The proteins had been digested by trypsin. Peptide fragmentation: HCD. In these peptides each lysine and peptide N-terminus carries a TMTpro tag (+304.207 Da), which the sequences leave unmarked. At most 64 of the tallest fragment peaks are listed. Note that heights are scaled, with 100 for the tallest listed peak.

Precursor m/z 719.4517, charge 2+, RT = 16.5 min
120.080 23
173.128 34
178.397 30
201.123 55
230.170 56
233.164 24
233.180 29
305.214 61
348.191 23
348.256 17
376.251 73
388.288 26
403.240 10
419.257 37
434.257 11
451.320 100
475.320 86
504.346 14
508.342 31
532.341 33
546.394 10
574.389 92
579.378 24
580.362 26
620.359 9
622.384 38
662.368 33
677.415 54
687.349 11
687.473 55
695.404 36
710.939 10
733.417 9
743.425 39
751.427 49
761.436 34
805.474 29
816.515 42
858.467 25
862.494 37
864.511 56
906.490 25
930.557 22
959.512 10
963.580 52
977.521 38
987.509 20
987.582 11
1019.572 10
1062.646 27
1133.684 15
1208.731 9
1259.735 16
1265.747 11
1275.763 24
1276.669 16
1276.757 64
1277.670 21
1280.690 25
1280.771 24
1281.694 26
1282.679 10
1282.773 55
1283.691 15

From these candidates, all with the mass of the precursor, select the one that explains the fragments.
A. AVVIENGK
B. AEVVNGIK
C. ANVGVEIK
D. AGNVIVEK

(A)

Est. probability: 99%
What each peak is: 451.32 [y1]; 508.34 [y2]; 622.38 [y3]; 751.43 [y4]; 864.51 [y5]; 963.58 [y6]; 1062.65 [y7]; 376.25 [b1]; 475.32 [b2]; 574.39 [b3]; 687.47 [b4]; 816.52 [b5]; 930.56 [b6]; 987.58 [b7]; 733.42 [y4-H2O]; 348.26 [a1]; 546.39 [a3]; 710.94 [precursor-NH3²⁺]; 305.21 [cleaved tag]